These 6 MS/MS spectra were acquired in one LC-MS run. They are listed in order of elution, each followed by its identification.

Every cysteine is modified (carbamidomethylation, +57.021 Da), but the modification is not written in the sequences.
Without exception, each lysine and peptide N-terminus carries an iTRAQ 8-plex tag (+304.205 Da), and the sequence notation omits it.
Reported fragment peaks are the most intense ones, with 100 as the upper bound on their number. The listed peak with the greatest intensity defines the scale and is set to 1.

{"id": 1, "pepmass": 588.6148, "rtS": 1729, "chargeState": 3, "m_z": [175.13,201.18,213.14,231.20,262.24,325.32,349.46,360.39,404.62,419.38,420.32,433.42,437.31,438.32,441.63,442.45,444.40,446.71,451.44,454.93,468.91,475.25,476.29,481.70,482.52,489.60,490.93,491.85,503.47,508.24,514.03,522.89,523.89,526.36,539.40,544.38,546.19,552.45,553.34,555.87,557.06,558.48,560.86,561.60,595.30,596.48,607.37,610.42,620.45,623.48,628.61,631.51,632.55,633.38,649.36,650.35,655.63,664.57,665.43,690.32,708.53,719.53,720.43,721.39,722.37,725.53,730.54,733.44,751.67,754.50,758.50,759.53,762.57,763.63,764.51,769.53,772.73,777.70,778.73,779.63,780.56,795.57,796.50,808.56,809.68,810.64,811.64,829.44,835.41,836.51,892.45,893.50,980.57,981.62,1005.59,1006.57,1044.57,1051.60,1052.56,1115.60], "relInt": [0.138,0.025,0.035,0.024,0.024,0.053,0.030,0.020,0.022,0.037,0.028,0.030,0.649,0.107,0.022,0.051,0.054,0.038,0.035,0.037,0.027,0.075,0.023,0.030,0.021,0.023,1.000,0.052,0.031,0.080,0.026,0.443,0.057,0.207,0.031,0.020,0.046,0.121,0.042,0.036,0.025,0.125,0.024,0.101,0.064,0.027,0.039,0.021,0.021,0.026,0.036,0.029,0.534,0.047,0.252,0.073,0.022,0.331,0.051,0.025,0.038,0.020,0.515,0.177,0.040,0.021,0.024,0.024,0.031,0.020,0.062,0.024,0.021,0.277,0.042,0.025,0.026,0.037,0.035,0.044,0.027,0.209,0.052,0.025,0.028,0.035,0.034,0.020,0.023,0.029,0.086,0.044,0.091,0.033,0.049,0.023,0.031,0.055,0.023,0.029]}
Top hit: RYTM(ox)GDAPDFDR
Conf.: almost certain
Modified residues: oxidation on M4 | Explained intensity: 42%
Assigned peaks:
mz,ion
175.13,y1
433.42,a1
437.31,y3
438.32,y3 M+1
522.89,b6 2+
552.45,y4
553.34,y4 M+1
558.48,b7 2+
649.36,y5
650.35,y5 M+1
664.57,b9 2+
720.43,y6
721.39,y6 M+1
725.53,b3
795.57,b11 2+
835.41,y7
892.45,y8
893.50,y8 M+1
1044.57,b6
1115.60,b7

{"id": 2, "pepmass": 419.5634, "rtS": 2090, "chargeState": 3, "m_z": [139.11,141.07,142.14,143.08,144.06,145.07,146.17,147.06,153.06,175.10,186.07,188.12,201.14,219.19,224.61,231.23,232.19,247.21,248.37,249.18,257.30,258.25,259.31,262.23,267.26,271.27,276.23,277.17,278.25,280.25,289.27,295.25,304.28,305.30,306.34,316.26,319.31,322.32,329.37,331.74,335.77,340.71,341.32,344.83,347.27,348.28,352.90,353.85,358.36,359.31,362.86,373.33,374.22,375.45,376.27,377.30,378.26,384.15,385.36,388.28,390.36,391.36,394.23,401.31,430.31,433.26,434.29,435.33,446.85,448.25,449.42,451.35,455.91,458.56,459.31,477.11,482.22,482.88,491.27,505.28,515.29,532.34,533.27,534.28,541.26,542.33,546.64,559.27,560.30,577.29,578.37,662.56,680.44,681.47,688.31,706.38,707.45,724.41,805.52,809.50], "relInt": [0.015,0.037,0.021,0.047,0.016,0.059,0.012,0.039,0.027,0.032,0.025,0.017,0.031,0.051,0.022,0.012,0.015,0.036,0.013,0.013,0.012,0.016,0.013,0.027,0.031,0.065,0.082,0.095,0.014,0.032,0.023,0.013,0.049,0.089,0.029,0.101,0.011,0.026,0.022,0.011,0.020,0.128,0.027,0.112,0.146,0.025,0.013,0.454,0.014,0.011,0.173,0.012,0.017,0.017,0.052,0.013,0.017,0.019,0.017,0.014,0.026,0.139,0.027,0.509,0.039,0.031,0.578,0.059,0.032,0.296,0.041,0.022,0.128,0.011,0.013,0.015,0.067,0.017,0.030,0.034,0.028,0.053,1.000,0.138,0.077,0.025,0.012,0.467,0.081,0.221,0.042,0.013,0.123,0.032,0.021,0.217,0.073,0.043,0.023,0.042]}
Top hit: EVFETATR
Conf.: almost certain
Modified residues: only the fixed ones | Explained intensity: 55%
Assigned peaks:
mz,ion
175.10,y1
276.23,y2
289.27,y5 2+
340.71,b3 2+
347.27,y3
353.85,y6-H2O 2+
362.86,y6 2+
434.29,b1
435.33,b1 M+1
448.25,y4
449.42,y4 M+1
455.91,b5 2+
533.27,b2
534.28,b2 M+1
577.29,y5
578.37,y5 M+1
680.44,b3
681.47,b3 M+1
706.38,y6-H2O
707.45,y6-H2O M+1
724.41,y6
809.50,b4

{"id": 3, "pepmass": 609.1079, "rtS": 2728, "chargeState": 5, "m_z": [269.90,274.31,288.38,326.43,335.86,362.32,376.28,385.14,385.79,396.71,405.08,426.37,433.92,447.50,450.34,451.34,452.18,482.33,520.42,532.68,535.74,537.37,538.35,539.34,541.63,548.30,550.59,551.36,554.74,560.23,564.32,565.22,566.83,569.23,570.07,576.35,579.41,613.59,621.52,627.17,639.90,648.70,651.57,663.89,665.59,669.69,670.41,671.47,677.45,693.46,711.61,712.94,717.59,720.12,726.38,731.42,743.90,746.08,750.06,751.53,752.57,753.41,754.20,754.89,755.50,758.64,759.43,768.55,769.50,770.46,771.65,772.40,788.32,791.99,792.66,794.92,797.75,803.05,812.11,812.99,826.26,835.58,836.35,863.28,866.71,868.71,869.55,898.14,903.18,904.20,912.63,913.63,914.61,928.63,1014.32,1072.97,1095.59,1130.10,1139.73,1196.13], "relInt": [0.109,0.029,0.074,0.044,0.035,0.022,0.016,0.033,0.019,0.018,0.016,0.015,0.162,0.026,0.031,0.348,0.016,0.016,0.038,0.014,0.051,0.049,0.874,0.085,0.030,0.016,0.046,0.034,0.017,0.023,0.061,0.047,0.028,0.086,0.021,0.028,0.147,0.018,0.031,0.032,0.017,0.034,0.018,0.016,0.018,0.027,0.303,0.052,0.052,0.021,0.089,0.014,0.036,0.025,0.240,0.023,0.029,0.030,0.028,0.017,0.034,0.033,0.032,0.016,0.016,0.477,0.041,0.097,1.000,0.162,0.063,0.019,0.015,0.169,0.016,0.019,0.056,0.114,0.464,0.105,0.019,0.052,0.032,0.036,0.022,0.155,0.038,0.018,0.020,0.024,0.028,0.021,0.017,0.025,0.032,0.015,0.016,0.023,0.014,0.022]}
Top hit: SYDVPPPPM(ox)EPDHPFYSNISK
Conf.: almost certain
Modified residues: oxidation on M9 | Explained intensity: 54%
Assigned peaks:
mz,ion
269.90,y2 2+
433.92,b5 2+
451.34,y1
452.18,y1 M+1
520.42,y2-H2O
538.35,y2
539.34,y2 M+1
579.41,b8 2+
670.41,b3
671.47,b3 M+1
726.38,y16 3+
758.64,y17 3+
769.50,b4
770.46,b4 M+1
1196.13,b18 2+

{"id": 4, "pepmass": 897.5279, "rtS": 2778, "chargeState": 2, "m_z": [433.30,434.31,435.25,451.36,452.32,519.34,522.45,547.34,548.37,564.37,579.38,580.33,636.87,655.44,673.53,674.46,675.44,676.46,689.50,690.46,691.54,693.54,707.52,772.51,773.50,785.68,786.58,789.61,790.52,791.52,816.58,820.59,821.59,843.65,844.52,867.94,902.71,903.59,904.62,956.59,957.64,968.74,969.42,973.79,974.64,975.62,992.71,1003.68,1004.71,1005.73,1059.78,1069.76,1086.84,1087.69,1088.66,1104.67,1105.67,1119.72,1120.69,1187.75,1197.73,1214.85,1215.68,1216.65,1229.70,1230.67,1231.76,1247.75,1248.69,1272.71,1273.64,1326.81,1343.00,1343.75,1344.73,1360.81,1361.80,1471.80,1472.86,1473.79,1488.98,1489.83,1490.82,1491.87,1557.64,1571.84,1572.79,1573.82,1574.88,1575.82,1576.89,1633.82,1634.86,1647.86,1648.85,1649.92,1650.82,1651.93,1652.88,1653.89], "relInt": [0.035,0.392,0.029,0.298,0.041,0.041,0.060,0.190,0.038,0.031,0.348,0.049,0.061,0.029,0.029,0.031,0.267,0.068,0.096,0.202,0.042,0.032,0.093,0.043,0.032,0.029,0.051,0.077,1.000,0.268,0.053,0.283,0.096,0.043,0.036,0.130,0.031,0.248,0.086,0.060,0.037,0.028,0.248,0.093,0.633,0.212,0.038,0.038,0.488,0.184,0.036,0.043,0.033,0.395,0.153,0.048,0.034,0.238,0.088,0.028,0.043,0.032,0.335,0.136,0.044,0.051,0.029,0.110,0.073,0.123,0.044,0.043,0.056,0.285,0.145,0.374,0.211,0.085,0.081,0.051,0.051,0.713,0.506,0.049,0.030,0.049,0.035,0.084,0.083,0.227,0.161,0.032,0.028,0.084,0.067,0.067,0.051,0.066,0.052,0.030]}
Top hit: ELQDLALQGAK
Conf.: almost certain
Modified residues: only the fixed ones | Explained intensity: 68%
Assigned peaks:
mz,ion
433.30,y1-H2O
434.31,b1
435.25,b1 M+1
451.36,y1
452.32,y1 M+1
519.34,a2
522.45,y2
547.34,b2
548.37,b2 M+1
579.38,y3
580.33,y3 M+1
675.44,b3
676.46,b3 M+1
689.50,y4-H2O
690.46,y4-NH3
691.54,y4-NH3 M+1
707.52,y4
772.51,b4-H2O
790.52,b4
791.52,b4 M+1
820.59,y5
821.59,y5 M+1
903.59,b5
904.62,b5 M+1
956.59,b6-H2O
974.64,b6
975.62,b6 M+1
1004.71,y7
1005.73,y7 M+1
1069.76,b7-H2O
1087.69,b7
1088.66,b7 M+1
1119.72,y8
1120.69,y8 M+1
1187.75,a8
1197.73,b8-H2O
1215.68,b8
1216.65,b8 M+1
1229.70,y9-H2O
1230.67,y9-NH3
1231.76,y9-NH3 M+1
1247.75,y9
1248.69,y9 M+1
1272.71,b9
1273.64,b9 M+1
1326.81,b10-NH3
1343.75,b10
1344.73,b10 M+1
1360.81,y10
1361.80,y10 M+1

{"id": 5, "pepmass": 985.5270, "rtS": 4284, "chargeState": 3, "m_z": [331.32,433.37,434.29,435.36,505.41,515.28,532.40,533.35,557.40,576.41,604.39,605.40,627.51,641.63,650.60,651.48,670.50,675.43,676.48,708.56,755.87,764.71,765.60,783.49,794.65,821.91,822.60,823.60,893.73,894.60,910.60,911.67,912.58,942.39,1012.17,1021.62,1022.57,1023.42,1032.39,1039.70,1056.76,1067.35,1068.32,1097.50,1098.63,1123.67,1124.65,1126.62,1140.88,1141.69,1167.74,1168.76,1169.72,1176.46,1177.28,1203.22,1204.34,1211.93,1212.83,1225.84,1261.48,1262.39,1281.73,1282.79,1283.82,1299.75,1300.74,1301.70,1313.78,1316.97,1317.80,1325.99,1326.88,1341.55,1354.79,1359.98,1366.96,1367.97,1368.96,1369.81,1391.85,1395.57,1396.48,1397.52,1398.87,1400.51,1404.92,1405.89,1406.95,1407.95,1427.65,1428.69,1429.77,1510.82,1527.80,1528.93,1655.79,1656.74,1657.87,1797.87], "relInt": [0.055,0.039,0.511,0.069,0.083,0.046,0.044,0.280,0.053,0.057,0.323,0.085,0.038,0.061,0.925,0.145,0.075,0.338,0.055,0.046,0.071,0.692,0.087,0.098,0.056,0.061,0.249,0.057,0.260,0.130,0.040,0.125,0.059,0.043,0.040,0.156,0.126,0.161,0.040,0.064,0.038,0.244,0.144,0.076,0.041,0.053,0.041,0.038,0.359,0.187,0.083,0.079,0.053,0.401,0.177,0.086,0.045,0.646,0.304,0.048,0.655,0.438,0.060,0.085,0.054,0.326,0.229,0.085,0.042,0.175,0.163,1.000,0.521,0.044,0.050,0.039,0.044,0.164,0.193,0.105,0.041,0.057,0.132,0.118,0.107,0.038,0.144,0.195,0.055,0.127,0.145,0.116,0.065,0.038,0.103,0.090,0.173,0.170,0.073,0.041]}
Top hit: EVAAFAQFGSDLDAATQQLLSRGVR
Conf.: almost certain
Modified residues: only the fixed ones | Explained intensity: 54%
Assigned peaks:
mz,ion
331.32,y3
434.29,b1
435.36,b1 M+1
505.41,a2
515.28,b2-H2O
533.35,b2
557.40,y5-NH3
576.41,a3
604.39,b3
605.40,b3 M+1
650.60,y12 2+
670.50,y6-NH3
675.43,b4
676.48,b4 M+1
764.71,y14 2+
783.49,y7-NH3
821.91,y15 2+
910.60,y8-H2O
911.67,y8-NH3
912.58,y8-NH3 M+1
1021.62,b7
1022.57,b7 M+1
1039.70,y9-NH3
1056.76,y9
1067.35,y20 2+
1140.88,y21 2+
1176.46,y22 2+
1211.93,y23 2+
1261.48,y24 2+
1281.73,y12-H2O
1282.79,y12-NH3
1283.82,y12-NH3 M+1
1299.75,y12
1300.74,y12 M+1
1427.65,b11
1428.69,b11 M+1
1510.82,y14-NH3
1527.80,y14
1528.93,y14 M+1
1655.79,b13
1656.74,b13 M+1
1797.87,b15

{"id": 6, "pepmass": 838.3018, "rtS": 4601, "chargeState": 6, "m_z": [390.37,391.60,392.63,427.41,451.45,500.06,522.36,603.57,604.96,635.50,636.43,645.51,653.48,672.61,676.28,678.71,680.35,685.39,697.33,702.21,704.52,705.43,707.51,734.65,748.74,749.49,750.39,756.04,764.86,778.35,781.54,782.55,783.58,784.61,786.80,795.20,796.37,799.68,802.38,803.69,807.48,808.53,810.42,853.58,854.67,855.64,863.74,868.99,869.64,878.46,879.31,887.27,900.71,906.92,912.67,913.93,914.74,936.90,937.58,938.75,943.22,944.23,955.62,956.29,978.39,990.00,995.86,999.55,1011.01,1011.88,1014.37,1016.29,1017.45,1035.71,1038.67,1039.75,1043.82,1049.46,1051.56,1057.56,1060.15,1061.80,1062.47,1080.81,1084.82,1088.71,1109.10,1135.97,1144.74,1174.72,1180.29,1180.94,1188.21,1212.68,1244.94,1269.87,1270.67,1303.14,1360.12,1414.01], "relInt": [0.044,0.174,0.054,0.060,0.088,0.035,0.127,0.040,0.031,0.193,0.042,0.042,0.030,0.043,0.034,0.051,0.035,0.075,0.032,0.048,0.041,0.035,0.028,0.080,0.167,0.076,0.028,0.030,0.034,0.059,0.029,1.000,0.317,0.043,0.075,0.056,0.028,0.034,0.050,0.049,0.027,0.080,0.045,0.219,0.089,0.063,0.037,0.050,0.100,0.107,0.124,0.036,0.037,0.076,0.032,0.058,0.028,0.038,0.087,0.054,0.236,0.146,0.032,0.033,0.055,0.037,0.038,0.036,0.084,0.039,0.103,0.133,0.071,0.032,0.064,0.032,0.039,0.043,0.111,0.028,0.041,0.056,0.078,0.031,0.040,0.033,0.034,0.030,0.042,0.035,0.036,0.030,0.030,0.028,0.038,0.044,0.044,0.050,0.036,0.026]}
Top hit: QFAPIHAEAPEFIEM(ox)SVEQEILVTGIKVVDLLAPYAK
Conf.: highly likely
Modified residues: oxidation on M15 | Explained intensity: 40%
Assigned peaks:
mz,ion
451.45,y1
522.36,y2
635.50,b9 2+
685.39,y3
748.74,b11 2+ or b4
782.55,y4
783.58,y4 M+1
853.58,y5
854.67,y5 M+1
869.64,b13-H2O 2+
878.46,b13 2+
943.22,b14 2+
1051.56,b7-H2O
1269.87,b9

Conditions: Origin (species): Rattus rattus. Conditions of this sample: material: INS-1E insulinoma cells; strain: INS-1E. The enzyme used for digestion was trypsin. MS instrument: LTQ Orbitrap Velos | fragmentation: CID. Fragment masses are of low resolution, good to about 0.5 m/z.